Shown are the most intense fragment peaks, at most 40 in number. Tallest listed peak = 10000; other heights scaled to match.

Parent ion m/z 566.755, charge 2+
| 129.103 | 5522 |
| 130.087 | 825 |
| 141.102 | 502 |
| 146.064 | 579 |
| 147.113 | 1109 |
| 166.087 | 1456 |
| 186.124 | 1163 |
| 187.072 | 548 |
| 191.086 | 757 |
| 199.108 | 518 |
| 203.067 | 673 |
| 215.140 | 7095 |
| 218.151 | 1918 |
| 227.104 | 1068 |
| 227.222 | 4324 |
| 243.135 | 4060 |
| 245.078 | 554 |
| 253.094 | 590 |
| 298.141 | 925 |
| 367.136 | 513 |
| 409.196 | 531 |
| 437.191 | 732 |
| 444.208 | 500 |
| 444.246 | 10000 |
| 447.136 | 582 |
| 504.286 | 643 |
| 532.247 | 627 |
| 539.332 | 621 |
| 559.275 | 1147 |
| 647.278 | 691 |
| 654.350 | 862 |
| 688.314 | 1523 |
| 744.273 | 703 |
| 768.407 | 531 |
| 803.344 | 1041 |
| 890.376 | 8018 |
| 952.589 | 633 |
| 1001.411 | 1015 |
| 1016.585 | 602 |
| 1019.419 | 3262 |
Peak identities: y(1) +K at 147.113; y(2) +A at 218.151; y(4) +PE at 444.246; y(5) +D at 559.275; y(6) +E at 688.314; y(7) +D at 803.344; y(8) +S at 890.376; y(9) +E at 1019.419; b(2) +IE at 243.135; y(1)-H2O at 129.103; y(1)-NH3 at 130.087; y(9)-H2O at 1001.411; a(2) at 215.140; int PE-CO at 199.108; int SD at 203.067; int PE at 227.104; int DE at 245.078; int PEA at 298.141; int SDED at 447.136
Potential peptides:
1. IESDEDPEAK, secure
Elemental formula: C46H73N11O22
Calculated mass: 1131.4932 Da
Matched intensity: 74%
Cleavages seen: 8 of 9
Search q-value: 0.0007
Neutral mass: 1131.495 Da
Termini: one end was not made by the enzyme
Stretches of unproven order: P7-E8

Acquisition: Sample organism: Danio rerio. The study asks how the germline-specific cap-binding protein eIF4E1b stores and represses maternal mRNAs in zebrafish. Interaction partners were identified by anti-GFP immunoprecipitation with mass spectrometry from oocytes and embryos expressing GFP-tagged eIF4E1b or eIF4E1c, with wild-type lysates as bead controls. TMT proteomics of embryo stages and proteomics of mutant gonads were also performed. The protease here was trypsin. The spectra were recorded with HCD fragmentation.